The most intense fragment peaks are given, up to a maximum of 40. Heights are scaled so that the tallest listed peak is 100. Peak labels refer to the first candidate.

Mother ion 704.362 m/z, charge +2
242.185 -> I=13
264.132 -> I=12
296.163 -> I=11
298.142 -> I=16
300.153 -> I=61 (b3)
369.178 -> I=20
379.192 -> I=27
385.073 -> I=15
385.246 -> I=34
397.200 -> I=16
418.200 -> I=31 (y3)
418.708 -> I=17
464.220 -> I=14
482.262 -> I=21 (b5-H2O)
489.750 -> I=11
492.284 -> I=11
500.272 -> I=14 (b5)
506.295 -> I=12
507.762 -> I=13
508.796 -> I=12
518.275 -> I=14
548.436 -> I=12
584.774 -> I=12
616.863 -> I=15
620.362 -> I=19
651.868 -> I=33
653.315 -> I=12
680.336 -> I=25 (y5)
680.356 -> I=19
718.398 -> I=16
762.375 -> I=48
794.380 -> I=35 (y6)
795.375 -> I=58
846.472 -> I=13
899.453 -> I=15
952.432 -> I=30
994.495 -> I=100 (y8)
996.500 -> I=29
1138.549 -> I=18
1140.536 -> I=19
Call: LADISINYVNER selected as M+1, moderate

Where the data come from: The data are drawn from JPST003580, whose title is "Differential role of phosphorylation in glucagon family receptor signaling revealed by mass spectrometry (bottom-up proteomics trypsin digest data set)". Source species: Homo sapiens. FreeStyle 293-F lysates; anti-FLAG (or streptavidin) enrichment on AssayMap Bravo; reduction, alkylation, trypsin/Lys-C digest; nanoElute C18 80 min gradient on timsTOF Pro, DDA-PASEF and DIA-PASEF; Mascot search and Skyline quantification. Conditions of this sample: strain: FreeStyle 293-F; material: cells; treatment: GIP (1-42); dose: 1 µM; time: 10 min. The digestion used trypsin.